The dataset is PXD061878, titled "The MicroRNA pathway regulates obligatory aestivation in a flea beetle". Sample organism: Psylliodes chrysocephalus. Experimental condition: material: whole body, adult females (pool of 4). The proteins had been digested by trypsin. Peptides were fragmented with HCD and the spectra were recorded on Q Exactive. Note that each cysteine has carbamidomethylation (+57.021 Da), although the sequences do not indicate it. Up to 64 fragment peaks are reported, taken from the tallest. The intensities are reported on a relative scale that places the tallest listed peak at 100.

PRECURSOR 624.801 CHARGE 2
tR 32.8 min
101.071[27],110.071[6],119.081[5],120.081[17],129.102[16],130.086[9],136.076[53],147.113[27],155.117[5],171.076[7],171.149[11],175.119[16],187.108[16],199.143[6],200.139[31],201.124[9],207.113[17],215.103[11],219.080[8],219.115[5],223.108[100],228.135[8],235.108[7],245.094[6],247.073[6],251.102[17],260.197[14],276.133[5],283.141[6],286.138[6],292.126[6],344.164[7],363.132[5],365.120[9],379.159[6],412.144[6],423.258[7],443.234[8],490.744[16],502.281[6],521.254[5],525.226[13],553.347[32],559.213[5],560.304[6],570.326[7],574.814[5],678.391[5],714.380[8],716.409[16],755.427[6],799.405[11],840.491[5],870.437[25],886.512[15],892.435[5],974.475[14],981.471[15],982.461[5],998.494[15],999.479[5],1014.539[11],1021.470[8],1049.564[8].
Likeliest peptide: SYQANDFYIK (confidence 0.99)
Chemical formula: C58H81N13O18
Monoisotopic mass: 1247.5823 Da
Intensity explained: 47%
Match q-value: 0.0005
Protein match: Vitellogenin domain-containing protein (PSYICH_LOCUS4632, A0A9P0G871)
Protein positions: 3236-3245
Taxon: Psylliodes chrysocephalus
Neutral mass: 1247.587 Da
Peak identities: 147.11 y1 | 260.20 y2 | 423.26 y3 | 570.33 y4 | 799.41 y6 | 870.44 y7 | 998.49 y8 | 251.10 b2 | 379.16 b3 | 129.10 y1-18 | 130.09 y1-17 | 981.47 y8-17 | 490.74 y8-18^2+ | 223.11 a2 | 101.07 Imm-Q | 120.08 Imm-F | 136.08 Imm-Y